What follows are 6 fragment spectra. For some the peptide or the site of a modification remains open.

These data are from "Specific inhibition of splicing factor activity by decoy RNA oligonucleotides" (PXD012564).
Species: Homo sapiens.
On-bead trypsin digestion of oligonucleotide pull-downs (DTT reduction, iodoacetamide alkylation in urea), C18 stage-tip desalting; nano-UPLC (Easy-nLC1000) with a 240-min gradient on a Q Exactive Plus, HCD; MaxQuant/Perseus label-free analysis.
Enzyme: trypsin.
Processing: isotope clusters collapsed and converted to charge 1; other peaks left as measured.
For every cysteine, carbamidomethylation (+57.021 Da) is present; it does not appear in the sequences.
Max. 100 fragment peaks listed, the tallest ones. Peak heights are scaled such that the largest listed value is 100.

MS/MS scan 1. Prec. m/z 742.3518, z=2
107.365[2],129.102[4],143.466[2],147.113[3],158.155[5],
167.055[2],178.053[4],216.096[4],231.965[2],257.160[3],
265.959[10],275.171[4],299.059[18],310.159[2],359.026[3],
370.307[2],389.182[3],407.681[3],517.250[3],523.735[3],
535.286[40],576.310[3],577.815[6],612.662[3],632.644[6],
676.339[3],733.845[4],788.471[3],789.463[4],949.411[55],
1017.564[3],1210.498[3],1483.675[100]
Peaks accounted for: y1 (147.113), y2 (275.171), y4 (535.286), b7 (949.411), b8++ (523.735), y1-H2O (129.102), y2-H2O (257.160), PYQ internal (389.182)
Assignment: RNWYVDDPYQK (90%)
Mods: none
Monoisotopic mass: 1482.6892 Da
Precursor error: -0.1 ppm
Protein match: Large ribosomal subunit protein bL35m (MRPL35, Q9NZE8)

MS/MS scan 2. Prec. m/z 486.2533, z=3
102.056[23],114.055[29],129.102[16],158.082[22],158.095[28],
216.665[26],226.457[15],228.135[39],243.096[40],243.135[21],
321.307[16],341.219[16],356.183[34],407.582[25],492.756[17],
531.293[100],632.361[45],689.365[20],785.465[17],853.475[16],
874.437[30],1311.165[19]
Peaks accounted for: y5 (531.293), y7 (689.365), y9 (874.437), b1 (114.055), b2 (243.096), b3 (356.183), y1-H2O (129.102), y10-H2O++ (492.756), VQ internal (228.135), EL internal (243.135), LVQ internal (341.219), imm. E (102.056)
Assignment: (ac)-AELVQGQSAPVGMK (90%)
Mods: acetylation on the N-terminus
Monoisotopic mass: 1455.7392 Da
Precursor error: -0.8 ppm
Protein match: Far upstream element-binding protein 3 (FUBP3, Q96I24)

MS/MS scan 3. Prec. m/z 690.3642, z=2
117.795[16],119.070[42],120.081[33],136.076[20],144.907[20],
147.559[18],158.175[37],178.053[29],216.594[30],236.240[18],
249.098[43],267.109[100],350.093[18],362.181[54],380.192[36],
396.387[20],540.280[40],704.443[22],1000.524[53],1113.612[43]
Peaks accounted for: y8 (1000.524), y9 (1113.612), b2 (267.109), b3 (380.192), b2-H2O (249.098), b3-H2O (362.181), imm. F (120.081), imm. Y (136.076)
Assignment: EHLYFETVTIK (60%)

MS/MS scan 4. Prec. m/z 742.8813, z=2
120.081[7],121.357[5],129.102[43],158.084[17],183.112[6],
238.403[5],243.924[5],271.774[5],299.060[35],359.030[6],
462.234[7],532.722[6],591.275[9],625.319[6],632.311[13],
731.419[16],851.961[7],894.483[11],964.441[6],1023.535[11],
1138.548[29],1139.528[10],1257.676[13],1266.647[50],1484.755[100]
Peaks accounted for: y6 (731.419), y7 (894.483), y8 (1023.535), y9 (1138.548), y10 (1266.647), b4 (462.234), b5 (591.275), y10-NH3++ (625.319), parent (1484.755), imm. F (120.081)
Assignment: AFKDEYMVNLVR (90%)
Mods: none
Monoisotopic mass: 1483.7493 Da
Precursor error: -0.9 ppm
Protein match: Large ribosomal subunit protein mL39 (MRPL39, Q9NYK5)

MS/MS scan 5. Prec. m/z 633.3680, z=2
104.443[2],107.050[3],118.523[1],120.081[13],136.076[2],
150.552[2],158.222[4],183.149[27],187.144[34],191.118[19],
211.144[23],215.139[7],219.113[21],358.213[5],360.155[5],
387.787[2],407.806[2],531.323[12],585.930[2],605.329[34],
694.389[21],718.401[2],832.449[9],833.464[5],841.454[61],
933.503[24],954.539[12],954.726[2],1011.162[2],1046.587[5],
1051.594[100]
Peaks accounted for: y5 (531.323), y6 (694.389), y7 (841.454), y8 (954.539), y9 (1051.594), b2 (215.139), a2 (187.144), LP-CO internal (183.149), LP internal (211.144), PLF internal (358.213), imm. F (120.081), imm. Y (136.076)
Assignment: TLPLFYGSIVR (99%)
Mods: none
Monoisotopic mass: 1264.7180 Da
Precursor error: +2.8 ppm
Protein match: Structural maintenance of chromosomes flexible hinge domain-containing protein 1 (SMCHD1, A6NHR9)

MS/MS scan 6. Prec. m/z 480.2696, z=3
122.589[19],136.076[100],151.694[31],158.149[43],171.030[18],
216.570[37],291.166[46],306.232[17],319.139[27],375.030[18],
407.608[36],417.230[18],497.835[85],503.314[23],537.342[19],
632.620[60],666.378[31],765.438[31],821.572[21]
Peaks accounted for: y3 (291.166), y5 (503.314), y6 (666.378), y7 (765.438), b3 (319.139), imm. Y (136.076)
Assignment: FGNLIEVYLVSGK (90%)
Mods: none
Monoisotopic mass: 1437.7868 Da
Precursor error: +0.1 ppm
Protein match: RNA-binding protein 45 (RBM45, Q8IUH3)